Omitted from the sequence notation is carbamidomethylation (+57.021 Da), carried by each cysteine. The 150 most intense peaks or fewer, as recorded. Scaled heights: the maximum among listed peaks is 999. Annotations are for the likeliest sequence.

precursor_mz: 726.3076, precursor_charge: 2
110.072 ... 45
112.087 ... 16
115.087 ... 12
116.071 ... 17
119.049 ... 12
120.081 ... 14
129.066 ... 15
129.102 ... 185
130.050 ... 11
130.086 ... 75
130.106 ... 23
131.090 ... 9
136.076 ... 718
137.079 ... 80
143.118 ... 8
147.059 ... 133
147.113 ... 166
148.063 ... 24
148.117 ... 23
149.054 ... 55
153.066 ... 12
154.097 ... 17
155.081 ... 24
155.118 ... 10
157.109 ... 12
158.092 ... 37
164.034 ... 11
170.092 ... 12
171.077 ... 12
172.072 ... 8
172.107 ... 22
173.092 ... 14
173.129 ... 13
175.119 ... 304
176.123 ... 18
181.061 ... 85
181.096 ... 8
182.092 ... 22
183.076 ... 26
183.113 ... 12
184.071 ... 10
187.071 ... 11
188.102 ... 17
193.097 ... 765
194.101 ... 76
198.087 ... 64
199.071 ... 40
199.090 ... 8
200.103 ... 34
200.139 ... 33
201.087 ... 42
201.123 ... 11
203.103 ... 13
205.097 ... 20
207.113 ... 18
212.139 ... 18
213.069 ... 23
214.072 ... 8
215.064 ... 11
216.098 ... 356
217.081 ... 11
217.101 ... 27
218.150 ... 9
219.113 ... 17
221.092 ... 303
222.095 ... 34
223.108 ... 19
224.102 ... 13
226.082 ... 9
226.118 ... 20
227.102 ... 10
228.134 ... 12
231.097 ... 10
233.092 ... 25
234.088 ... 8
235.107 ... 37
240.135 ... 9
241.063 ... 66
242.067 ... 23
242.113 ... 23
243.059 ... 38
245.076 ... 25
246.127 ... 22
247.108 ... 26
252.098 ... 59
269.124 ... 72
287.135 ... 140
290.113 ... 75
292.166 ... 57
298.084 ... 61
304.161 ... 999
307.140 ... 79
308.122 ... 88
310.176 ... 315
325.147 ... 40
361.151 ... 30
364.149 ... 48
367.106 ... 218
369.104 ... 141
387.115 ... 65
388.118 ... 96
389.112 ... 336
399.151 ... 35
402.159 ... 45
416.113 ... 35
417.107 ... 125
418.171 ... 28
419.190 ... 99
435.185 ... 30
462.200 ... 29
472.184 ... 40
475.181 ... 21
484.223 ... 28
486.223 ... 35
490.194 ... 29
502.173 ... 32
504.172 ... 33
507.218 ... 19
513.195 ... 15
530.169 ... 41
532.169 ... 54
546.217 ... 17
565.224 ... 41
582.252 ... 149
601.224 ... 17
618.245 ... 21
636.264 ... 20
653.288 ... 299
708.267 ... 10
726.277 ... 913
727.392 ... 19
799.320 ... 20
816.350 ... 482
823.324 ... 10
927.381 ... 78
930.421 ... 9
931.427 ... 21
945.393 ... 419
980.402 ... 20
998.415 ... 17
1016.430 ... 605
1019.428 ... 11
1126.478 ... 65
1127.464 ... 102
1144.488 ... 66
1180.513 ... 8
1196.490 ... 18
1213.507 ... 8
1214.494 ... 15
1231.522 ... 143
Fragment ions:
y1	175.119
y2	304.161
y3	419.190
y4	582.252
y5	653.288
y6	816.350
y7	945.393
y8	1016.430
y9	1144.488
y10	1231.522
b2	221.092
b3	308.122
b5	507.218
b6	636.264
b7	799.320
y1-H2O	157.109
y1-NH3	158.092
y2-NH3	287.135
y3-NH3	402.159
y4-NH3	565.224
y7-H2O	927.381
y8-H2O	998.415
y9-H2O	1126.478
y9-NH3	1127.464
y10-H2O	1213.507
y10-NH3	1214.494
b3-H2O	290.113
b4-H2O	418.171
b5-NH3	490.194
b6-H2O	618.245
a2	193.097
int QA-CO	172.107
int AE-CO	173.092
int AE-H2O	183.076
int SQ-CO	188.102
int SQ-H2O	198.087
int QA	200.103
int AE	201.087
int YA-CO	207.113
int SQ	216.098
int DE-CO	217.081
int YA	235.107
int DE	245.076
int AEY	364.149
int AEYA	435.185
int YAYD	513.195
immonium R-NH3	112.087
immonium Y	136.076
immonium Y+i	137.079
y1+i	176.123
a2+i	194.101
int SQ-H2O+i	199.090
int SQ+i	217.101
b2+i	222.095
Peptide call: GYSQAEYAYDER
Confidence in the match: 99%
Runners-up: none close
Formula: C63H86N16O24
Mass error: +0.4 ppm
Share of listed intensity explained: 60%
Protein match: Chromodomain-helicase-DNA-binding protein 1 (LOC126911471, A0A2H1VTI9)
Protein's organism: Spodoptera frugiperda
Precursor neutral mass: 1450.601 Da
Order taken from the database: G1-Y2

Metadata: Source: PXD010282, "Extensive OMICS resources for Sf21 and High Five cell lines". Species listed for the study: Spodoptera frugiperda and Trichoplusia ni. Sample conditions: strain: Sf21; material: cells; extract: tryptic peptides, high pH reversed-phase prefractionated; method: MaxQuant Andromeda peak list, HCD FTMS. Peptides were generated by digestion with trypsin. Processing: isotope clusters collapsed and converted to charge 1; other peaks left as measured.